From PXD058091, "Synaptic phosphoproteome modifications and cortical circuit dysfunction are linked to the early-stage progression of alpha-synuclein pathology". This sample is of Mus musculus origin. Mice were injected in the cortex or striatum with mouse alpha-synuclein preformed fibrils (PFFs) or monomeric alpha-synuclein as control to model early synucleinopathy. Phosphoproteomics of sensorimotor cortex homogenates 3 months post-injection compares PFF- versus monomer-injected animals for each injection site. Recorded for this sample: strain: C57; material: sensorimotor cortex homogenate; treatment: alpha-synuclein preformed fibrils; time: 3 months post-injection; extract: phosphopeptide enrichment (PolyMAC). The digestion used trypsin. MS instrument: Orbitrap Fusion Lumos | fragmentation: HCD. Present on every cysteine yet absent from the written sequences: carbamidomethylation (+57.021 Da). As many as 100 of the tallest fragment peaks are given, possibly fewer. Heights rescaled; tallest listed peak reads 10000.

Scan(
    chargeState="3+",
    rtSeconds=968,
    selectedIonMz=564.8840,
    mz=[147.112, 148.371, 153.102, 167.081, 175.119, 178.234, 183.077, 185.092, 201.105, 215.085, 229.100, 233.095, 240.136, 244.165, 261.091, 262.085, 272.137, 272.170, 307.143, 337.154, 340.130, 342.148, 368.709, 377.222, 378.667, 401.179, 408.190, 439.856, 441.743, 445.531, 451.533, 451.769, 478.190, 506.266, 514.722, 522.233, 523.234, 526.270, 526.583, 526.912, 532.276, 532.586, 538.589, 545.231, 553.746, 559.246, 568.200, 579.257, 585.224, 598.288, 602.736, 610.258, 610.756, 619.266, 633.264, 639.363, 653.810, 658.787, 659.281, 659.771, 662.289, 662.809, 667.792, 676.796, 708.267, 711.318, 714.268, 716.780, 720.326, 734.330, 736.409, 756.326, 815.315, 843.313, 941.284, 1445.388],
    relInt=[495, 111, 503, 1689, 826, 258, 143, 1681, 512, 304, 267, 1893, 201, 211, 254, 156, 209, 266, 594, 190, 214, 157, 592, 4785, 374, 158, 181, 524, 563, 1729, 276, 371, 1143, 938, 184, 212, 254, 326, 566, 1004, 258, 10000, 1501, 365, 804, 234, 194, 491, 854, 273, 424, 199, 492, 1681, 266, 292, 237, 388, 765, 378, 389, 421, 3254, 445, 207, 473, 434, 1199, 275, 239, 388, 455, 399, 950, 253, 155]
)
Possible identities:
1. EMPMCRQT[Phospho]GNTCK, probability 99%
Mods: phosphorylation on T8; Formula: C61H106N21O25PS4; Calculated monoisotopic mass: 1691.6289 Da; Source protein: Synaptophysin (Syp, Q62277); Position in protein: 180-192; Taxon: Mus musculus; Measured neutral mass: 1691.630 Da; Order not shown by the fragments: E1-M2, P3-M4, C5-T8
Labelled peaks:
ion	m/z
y1	147.112
a2	233.095
b2	261.091
y2	307.143
b3-H2O	340.130
y3	408.190
y11+++	478.190
y4	522.233
PMCR internal	545.231
y9-H3PO4++	553.746
y5	579.257
y9++	602.736
y10-H3PO4++	619.266
y6-H3PO4	662.289
y11-H3PO4++	667.792
y11-NH3++	708.267
y11++	716.780